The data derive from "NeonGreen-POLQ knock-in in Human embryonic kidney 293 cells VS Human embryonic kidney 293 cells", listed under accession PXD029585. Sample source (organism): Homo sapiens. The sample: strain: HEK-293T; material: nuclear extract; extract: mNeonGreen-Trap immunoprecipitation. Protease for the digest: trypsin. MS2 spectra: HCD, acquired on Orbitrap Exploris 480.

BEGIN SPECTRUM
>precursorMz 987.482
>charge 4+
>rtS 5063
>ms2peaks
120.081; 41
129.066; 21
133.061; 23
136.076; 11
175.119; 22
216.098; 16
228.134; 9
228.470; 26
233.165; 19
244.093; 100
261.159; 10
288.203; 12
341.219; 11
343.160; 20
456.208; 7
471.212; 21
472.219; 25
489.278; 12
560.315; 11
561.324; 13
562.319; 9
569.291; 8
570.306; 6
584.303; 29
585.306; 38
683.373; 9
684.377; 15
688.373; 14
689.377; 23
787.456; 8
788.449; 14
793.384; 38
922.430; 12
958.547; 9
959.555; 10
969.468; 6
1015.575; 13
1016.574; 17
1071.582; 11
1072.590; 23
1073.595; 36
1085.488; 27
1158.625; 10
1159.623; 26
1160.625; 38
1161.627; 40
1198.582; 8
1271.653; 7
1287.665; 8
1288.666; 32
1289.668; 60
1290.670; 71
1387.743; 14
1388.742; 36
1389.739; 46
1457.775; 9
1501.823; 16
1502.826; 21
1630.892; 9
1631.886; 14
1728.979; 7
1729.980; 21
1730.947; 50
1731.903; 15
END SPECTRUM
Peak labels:
793.384	y7
922.430	y8
1085.488	y9
1198.582	y10
261.159	b2
233.165	a2
120.081	F immonium
136.076	Y immonium
Top hit: FIADGGPEVETIALQNNRENQAFSFLYEPNSQGYK
Probability correct: 0.60
Measured neutral mass: 3945.899 Da